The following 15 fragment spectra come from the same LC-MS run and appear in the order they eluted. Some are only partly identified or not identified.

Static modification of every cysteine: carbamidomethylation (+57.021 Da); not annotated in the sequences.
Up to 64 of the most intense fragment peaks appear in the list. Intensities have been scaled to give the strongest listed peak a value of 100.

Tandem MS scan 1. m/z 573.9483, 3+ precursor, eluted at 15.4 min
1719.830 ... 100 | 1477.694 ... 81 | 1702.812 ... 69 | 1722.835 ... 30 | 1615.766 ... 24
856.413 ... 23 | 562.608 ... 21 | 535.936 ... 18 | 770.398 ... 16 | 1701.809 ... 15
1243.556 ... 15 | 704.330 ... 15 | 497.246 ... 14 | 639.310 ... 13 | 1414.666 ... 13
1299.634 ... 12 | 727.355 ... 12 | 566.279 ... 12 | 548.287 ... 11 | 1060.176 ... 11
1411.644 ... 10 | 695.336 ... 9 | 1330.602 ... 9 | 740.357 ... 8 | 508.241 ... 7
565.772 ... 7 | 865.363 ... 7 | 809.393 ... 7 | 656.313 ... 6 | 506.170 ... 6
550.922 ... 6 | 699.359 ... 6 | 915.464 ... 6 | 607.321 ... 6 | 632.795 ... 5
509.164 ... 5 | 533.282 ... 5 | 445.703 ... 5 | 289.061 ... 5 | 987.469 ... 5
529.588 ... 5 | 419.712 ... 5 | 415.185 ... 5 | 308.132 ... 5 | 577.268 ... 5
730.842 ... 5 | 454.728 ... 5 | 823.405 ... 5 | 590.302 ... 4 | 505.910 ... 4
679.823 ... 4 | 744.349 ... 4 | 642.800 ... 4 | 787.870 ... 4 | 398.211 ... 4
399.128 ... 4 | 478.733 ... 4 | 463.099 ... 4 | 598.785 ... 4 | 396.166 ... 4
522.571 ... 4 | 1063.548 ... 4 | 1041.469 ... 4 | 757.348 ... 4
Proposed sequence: NKAEFHHSIMSQYK
Match confidence: 0.90
PTMs: none
Molecular formula: C76H114N22O22S
From protein: Desmoglein-1 (DSG1, Q02413)
Position in protein: 353-366
Organism: Homo sapiens
Fragment assignments: 419.712 (y7-H2O++), 497.246 (y8++), 508.241 (y4-NH3), 535.936 (y13+++), 565.772 (y9++), 590.302 (b5), 632.795 (b11-H2O++), 639.310 (y10++), 656.313 (y5), 699.359 (a6), 727.355 (b6), 730.842 (y12-NH3++), 856.413 (y7), 1477.694 (y12), 1719.830 (p)

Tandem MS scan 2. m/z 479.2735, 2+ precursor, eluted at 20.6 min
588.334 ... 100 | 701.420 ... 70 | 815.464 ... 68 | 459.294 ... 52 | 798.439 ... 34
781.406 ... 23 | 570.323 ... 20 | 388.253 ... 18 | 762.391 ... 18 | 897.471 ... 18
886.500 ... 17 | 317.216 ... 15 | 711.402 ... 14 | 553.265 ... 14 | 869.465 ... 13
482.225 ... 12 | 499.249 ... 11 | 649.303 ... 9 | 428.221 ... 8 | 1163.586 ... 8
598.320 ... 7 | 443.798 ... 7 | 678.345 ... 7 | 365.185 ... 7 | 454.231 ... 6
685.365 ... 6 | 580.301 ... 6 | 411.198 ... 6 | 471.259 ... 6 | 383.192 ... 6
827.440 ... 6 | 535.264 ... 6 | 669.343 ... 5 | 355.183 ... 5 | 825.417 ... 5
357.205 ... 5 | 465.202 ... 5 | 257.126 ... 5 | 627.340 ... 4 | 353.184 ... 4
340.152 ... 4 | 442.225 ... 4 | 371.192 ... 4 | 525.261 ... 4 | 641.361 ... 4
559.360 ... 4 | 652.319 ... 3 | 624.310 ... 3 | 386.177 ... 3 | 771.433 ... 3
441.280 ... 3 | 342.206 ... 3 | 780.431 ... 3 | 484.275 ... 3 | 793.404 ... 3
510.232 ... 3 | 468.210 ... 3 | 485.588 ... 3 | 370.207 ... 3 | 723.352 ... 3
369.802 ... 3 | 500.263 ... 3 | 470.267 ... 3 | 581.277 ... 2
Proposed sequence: AGAGIEKVGR
Match confidence: 0.80
Alternative assignments: AAGGIEKVGR, probability 0.05
Fragment assignments (top candidate): 257.126 (b4), 342.206 (y6-H2O++), 370.207 (b5), 459.294 (y4), 470.267 (p-H2O++), 499.249 (b6), 570.323 (y5-H2O), 588.334 (y5), 627.340 (b7), 701.420 (y6), 869.465 (y9-NH3), 886.500 (y9)

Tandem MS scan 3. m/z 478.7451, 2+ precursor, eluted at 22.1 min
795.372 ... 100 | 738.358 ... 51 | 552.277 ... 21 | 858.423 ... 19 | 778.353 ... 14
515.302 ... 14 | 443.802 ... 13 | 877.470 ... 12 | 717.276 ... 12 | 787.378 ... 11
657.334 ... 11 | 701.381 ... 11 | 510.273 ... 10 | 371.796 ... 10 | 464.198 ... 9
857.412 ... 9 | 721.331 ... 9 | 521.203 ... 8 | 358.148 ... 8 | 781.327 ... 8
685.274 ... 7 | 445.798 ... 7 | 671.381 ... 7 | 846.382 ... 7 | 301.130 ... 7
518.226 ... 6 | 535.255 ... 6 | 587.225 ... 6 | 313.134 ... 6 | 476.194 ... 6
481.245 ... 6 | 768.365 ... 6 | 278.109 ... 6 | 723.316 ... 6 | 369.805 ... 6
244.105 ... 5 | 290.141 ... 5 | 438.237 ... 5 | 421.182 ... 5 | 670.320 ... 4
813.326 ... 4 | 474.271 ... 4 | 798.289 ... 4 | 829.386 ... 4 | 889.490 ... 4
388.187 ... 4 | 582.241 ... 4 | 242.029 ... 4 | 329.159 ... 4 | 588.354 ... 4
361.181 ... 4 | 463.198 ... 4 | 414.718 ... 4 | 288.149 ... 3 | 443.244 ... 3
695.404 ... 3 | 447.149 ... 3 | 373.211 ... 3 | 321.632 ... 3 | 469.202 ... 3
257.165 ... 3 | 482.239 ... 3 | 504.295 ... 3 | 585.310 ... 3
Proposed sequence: VAEFYATR
Match confidence: 0.90
PTMs: none
Molecular formula: C44H65N11O13
From protein: histidine kinase (Fjoh_3820, A5FD80)
Position in protein: 392-399
Organism: Flavobacterium johnsoniae
Fragment assignments: 510.273 (y4), 657.334 (y5), 768.365 (y6-H2O), 857.412 (y7)

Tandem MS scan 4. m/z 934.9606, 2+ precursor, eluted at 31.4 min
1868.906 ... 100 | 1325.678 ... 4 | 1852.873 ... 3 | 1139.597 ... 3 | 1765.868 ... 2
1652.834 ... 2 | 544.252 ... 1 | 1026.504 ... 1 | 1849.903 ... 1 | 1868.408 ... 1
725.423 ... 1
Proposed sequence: SEGGNVWLDADKTSVYK
Match confidence: 0.90
PTMs: none
Molecular formula: C82H125N21O29
From protein: Tyrosine--tRNA ligase (tyrS, A5FMI1)
Position in protein: 238-254
Organism: Flavobacterium johnsoniae
Fragment assignments: 725.423 (y6), 1026.504 (y9), 1139.597 (y10), 1325.678 (y11), 1652.834 (y15), 1868.906 (p)

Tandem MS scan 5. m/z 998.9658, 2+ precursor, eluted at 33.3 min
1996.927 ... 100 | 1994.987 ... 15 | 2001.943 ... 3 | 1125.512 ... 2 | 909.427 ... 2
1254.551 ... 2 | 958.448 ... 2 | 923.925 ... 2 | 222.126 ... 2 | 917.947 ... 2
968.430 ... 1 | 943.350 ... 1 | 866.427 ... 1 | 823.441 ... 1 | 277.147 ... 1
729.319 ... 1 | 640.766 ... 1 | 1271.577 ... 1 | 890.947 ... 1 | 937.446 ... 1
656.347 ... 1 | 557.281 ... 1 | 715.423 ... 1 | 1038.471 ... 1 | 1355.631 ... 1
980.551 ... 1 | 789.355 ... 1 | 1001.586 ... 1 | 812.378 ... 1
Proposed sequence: SEWQLVESEENFKDEK
Match confidence: 0.90
PTMs: none
Molecular formula: C87H129N21O33
Fragment assignments: 789.355 (y13-NH3++), 909.427 (y7), 1038.471 (y8), 1125.512 (y9), 1254.551 (y10)

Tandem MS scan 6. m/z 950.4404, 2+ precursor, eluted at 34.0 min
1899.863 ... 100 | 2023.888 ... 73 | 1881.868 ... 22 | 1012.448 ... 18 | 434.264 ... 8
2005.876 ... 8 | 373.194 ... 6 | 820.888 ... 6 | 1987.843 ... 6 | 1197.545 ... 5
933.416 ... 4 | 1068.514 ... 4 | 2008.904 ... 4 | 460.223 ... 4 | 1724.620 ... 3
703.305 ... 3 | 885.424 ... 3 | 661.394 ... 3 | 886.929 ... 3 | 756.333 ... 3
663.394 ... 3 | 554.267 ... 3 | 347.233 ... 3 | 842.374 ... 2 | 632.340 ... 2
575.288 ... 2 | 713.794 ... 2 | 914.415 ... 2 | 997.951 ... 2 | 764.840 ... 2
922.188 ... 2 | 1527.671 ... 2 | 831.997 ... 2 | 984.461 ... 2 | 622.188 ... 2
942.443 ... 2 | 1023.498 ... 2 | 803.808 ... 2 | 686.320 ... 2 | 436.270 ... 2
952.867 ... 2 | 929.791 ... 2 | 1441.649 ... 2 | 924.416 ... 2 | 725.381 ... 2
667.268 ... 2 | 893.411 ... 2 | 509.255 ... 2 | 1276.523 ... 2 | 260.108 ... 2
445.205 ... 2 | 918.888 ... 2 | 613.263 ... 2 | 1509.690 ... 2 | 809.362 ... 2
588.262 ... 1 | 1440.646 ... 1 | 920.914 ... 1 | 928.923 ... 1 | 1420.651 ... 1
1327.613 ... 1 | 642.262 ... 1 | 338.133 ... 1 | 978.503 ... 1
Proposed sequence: MQLSNEEEDYNLSLSK
Match confidence: 0.90
PTMs: none
Molecular formula: C79H126N20O32S
Fragment assignments: 260.108 (b2), 347.233 (y3), 373.194 (b3), 434.264 (y4), 460.223 (b4), 661.394 (y6), 703.305 (b6), 820.888 (y14++), 1068.514 (y9), 1197.545 (y10), 1440.646 (y12), 1441.649 (y12 iso1), 1509.690 (y13-H2O), 1527.671 (y13), 1899.863 (p)

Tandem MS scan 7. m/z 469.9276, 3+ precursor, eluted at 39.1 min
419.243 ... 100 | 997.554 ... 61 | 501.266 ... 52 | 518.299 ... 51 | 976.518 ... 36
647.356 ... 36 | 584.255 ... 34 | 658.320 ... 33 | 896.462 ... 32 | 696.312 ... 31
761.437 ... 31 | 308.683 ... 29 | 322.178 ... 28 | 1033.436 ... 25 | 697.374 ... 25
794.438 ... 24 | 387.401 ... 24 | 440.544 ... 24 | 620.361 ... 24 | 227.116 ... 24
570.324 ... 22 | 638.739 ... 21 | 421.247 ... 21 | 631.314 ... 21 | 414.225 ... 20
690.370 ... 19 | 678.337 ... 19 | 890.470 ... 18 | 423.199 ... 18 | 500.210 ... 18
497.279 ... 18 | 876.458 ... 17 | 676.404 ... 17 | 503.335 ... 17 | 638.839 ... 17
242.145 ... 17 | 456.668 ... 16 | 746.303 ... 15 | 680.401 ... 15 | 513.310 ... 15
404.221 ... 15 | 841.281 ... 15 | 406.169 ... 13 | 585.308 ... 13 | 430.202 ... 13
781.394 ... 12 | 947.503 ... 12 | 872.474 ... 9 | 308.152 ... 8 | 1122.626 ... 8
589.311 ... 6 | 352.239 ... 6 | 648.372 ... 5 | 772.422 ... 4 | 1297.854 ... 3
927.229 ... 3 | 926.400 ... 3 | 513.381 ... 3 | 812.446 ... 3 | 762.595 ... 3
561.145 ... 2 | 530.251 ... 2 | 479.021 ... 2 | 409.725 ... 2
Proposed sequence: IGDKVTFEVPFR
Match confidence: 0.90
PTMs: none
Molecular formula: C66H102N16O18
From protein: tRNA uridine(34) hydroxylase (trhO, A0A1J7BUH6)
Position in protein: 429-440
Organism: Flavobacterium johnsoniae
Fragment assignments: 419.243 (y3), 513.310 (b5), 518.299 (y4), 638.839 (y11-H2O++), 647.356 (y5), 761.437 (b7), 794.438 (y6), 872.474 (b8-H2O), 890.470 (b8), 976.518 (y8-H2O), 1122.626 (y9)

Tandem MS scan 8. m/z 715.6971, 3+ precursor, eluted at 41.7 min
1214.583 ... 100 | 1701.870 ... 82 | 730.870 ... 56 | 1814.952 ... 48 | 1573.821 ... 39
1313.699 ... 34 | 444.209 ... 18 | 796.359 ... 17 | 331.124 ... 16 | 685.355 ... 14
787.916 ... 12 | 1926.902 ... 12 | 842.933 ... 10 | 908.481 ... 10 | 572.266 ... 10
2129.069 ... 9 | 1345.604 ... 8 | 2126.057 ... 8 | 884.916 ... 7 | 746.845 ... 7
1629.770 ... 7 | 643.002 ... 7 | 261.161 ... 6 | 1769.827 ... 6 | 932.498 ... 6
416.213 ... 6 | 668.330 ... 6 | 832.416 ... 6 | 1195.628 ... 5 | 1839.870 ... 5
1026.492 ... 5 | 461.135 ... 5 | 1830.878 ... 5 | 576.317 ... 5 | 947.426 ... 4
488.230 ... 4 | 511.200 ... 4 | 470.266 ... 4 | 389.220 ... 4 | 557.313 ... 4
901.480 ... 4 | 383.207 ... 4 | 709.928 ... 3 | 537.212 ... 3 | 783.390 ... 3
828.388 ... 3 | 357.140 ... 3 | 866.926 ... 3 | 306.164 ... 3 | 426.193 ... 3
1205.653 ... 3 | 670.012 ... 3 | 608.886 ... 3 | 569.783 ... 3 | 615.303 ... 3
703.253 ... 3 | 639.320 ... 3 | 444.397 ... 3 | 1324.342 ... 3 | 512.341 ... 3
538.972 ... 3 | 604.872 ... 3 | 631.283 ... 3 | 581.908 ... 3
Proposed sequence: SGGEIQLFVPAHLGYGSNGNK
Match confidence: 0.90
PTMs: none
Molecular formula: C95H145N27O30
From protein: Peptidyl-prolyl cis-trans isomerase (SAMN05444388_102578, A0A1M5JKE0)
Position in protein: 138-158
Organism: Flavobacterium johnsoniae
Fragment assignments: 261.161 (internal-LF), 331.124 (b4), 389.220 (internal-QLF), 416.213 (a5), 426.193 (b5-H2O), 444.209 (b5), 572.266 (b6), 639.320 (internal-PAHLGY), 668.330 (b7-NH3), 685.355 (b7), 730.870 (y14++), 796.359 (y8), 832.416 (b8), 842.933 (y16-NH3++), 1214.583 (y12), 1573.821 (y15), 1701.870 (y16), 1814.952 (y17)
Apparently also in the isolation window: SESALYFDGFTVDDHGNIR/3 at m/z 715.00, with 1026.492 (y9), 1345.604 (y12), 1839.870 (y16), 1926.902 (y17)

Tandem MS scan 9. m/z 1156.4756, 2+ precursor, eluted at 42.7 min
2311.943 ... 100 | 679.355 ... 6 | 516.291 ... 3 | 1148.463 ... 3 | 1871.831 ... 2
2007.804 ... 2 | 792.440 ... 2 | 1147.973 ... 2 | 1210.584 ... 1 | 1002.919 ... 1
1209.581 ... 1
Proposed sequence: FCFGGEDCEGETMIYNINR
Match confidence: 0.90
PTMs: only the fixed ones
Molecular formula: C97H142N26O34S3
From protein: Hypothetical lipoprotein (Fjoh_1435, A5FK08)
Position in protein: 336-354
Organism: Flavobacterium johnsoniae
Fragment assignments: 516.291 (y4), 679.355 (y5), 792.440 (y6), 1147.973 (p-NH3++), 1210.584 (y10), 2311.943 (p)

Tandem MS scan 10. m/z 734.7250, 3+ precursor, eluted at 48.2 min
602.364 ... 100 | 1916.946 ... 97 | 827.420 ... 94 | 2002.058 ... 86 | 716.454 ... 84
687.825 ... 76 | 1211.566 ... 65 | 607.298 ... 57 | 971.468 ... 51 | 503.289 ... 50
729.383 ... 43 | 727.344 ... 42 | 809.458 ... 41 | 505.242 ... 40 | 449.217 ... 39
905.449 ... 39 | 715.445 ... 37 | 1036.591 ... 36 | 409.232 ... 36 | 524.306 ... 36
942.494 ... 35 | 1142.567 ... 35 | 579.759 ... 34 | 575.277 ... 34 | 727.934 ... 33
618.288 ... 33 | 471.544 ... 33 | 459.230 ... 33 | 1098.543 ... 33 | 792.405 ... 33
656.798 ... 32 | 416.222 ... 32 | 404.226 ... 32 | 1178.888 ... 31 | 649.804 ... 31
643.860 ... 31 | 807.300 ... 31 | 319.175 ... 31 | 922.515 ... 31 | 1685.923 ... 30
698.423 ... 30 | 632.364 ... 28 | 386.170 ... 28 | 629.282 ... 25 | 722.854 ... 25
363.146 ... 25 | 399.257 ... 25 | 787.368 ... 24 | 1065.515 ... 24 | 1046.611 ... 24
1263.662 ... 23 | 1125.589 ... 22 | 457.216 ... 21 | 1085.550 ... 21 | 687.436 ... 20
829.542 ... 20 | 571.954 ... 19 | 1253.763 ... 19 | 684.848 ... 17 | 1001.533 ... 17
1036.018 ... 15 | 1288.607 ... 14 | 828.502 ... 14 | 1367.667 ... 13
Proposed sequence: SIFQELHNQNYLIVVATGR
Match confidence: 0.90
PTMs: none
Molecular formula: C99H156N28O29
Fragment assignments: 404.226 (y4), 459.230 (b4-NH3), 503.289 (y5), 602.364 (y6), 687.825 (b11++), 698.423 (y7-NH3), 715.445 (y7), 792.405 (b13-NH3++), 1001.533 (y17++), 1211.566 (b10), 2002.058 (y17)

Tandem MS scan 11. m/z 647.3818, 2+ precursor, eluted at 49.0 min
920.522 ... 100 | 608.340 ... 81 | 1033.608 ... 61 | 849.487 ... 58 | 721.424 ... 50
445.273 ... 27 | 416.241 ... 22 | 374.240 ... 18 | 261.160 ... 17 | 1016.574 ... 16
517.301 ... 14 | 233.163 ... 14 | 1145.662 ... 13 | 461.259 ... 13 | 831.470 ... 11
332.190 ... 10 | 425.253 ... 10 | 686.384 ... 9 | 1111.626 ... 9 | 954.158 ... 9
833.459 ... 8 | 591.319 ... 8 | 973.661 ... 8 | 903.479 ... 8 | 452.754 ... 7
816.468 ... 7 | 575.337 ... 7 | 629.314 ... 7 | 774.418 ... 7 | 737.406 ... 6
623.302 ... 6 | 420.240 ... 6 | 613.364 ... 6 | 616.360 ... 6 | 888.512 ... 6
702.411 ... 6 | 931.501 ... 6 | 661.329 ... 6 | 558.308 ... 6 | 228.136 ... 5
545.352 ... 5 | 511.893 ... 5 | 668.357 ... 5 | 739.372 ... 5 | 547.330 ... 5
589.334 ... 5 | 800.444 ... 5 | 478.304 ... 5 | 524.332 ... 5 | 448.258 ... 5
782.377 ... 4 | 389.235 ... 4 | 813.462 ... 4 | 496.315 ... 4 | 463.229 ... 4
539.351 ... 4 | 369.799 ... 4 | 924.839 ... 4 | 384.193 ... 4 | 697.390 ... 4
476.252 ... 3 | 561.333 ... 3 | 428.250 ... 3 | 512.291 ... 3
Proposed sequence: FLLAQIYLNAK
Match confidence: 0.99
PTMs: none
Molecular formula: C63H100N14O15
From protein: Starch-binding associating with outer membrane (SAMN05444388_101539, A0A1M5GS20)
Position in protein: 243-253
Organism: Flavobacterium johnsoniae
Fragment assignments: 228.136 (internal-LN), 233.163 (a2), 261.160 (b2), 332.190 (y3), 374.240 (b3), 425.253 (y7++), 428.250 (y4-NH3), 445.273 (b4), 476.252 (internal-AQIY), 517.301 (y9++), 591.319 (y5-NH3), 608.340 (y5), 721.424 (y6), 831.470 (b7-H2O), 849.487 (b7), 903.479 (y8-NH3), 920.522 (y8), 1016.574 (y9-NH3), 1033.608 (y9)

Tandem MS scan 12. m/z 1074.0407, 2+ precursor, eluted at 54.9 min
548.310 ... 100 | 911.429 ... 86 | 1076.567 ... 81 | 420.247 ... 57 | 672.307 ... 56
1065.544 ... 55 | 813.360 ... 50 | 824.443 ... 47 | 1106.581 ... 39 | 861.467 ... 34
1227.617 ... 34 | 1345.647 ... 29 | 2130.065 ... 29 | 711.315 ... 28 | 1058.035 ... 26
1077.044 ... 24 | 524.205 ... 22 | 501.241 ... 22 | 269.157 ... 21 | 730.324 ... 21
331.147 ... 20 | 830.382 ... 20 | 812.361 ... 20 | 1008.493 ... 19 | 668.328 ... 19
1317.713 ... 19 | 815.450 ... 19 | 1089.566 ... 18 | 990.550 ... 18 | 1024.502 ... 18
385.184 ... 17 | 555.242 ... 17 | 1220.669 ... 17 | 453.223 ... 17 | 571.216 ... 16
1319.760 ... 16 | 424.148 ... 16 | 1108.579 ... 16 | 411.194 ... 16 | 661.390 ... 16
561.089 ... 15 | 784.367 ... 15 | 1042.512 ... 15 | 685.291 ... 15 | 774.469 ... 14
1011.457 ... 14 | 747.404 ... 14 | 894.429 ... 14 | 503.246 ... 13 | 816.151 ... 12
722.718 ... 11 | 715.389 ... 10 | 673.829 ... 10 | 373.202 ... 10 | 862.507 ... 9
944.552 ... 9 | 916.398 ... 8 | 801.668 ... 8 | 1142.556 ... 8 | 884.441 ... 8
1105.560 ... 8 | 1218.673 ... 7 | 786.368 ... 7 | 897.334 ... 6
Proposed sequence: (-17.03)-QFIENGGTVLDESLIQTATK
Match confidence: 0.99
PTMs: cyclisation to pyroglutamate on the N-terminus
Molecular formula: C94H151N23O34
Fragment assignments: 420.247 (y4), 501.241 (b4), 548.310 (y5), 661.390 (y6), 672.307 (b6), 711.315 (b7-H2O), 774.469 (y7), 812.361 (b8-H2O), 830.382 (b8), 911.429 (b9-H2O), 990.550 (y9), 1024.502 (b10-H2O), 1042.512 (b10), 1065.544 (p-NH3++), 1105.560 (y10), 1218.673 (y11), 1317.713 (y12)

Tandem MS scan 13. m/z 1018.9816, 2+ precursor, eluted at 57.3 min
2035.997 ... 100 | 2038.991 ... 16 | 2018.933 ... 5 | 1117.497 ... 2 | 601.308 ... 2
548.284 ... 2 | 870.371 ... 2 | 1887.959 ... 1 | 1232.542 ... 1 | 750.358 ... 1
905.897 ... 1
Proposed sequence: LLASESGFDGFYMALMER
Match confidence: 0.90
PTMs: none
Molecular formula: C91H137N21O28S2
From protein: Fmu (Sun) domain protein (Fjoh_4781, A5FAI6)
Position in protein: 385-402
Organism: Flavobacterium johnsoniae
Fragment assignments: 548.284 (y4), 601.308 (b6), 750.358 (y6), 870.371 (y15++), 905.897 (y16++), 1117.497 (y9), 1232.542 (y10)

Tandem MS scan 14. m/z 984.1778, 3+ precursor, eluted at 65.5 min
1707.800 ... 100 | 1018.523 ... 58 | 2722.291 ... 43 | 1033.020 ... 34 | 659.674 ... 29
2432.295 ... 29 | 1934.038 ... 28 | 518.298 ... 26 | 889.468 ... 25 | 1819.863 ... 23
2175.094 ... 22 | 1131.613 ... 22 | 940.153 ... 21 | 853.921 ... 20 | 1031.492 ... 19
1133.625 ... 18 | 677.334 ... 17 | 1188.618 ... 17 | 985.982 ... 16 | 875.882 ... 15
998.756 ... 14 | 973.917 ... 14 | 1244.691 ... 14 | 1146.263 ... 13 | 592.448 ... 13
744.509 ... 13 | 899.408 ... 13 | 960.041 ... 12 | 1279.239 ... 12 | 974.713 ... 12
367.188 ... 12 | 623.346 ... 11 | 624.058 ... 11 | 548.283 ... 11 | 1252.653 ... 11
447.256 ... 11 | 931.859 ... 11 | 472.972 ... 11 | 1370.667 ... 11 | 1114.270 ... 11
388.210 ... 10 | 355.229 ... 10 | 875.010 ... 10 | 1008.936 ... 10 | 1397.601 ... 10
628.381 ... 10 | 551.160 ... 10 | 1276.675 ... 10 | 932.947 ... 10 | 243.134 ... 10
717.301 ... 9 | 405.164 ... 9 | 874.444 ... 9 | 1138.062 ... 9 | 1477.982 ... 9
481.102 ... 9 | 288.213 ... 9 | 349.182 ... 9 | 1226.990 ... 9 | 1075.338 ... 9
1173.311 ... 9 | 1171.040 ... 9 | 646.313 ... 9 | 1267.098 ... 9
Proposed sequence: IVVFMNKVDMVDDAELLELVEMEIR
Match confidence: 0.90
PTMs: none
Molecular formula: C130H216N30O41S3
From protein: Elongation factor Tu (tuf, A5FIJ9)
Position in protein: 131-155
Organism: Flavobacterium johnsoniae
Fragment assignments: 548.283 (y4), 677.334 (y5), 853.921 (b15++), 889.468 (y7), 1018.523 (y8), 1131.613 (y9), 1244.691 (y10), 1276.675 (b11), 1819.863 (b16), 2175.094 (b19)

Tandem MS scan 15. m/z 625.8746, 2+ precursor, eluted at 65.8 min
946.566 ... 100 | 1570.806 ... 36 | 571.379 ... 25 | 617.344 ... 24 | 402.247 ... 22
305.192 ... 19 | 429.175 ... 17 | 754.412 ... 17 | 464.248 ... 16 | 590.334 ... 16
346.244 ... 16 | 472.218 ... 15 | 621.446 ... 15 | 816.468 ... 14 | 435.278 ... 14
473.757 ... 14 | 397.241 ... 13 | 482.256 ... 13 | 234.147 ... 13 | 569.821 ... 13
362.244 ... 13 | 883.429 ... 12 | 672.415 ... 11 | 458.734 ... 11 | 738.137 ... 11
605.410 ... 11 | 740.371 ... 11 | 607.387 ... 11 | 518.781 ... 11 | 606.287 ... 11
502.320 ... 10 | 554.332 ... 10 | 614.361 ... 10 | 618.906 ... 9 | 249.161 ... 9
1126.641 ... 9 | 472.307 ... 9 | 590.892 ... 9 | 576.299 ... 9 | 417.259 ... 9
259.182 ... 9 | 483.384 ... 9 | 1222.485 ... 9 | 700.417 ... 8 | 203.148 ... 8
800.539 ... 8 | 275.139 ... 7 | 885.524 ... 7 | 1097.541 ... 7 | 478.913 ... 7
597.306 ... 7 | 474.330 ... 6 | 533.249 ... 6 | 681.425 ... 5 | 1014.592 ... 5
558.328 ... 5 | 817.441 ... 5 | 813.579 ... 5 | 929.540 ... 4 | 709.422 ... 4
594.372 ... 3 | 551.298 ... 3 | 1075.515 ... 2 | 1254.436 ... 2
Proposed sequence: HLQVLPQIFR
Match confidence: 0.60
Fragment assignments: 417.259 (y3-H2O), 435.278 (y3), 816.468 (b7), 929.540 (b8)

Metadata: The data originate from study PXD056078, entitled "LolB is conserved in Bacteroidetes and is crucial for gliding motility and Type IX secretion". Species: Flavobacterium johnsoniae. Outer membrane fractions of Flavobacterium johnsoniae wild type and lolA1 or lolB1 deletion strains grown in rich CYE medium were compared by label-free proteomics. The aim was to see which outer membrane proteins and lipoproteins, especially gliding and Type IX secretion components, depend on LolA1 and LolB1. Peptides were generated by digestion with trypsin. The measurements were made on timsTOF Pro.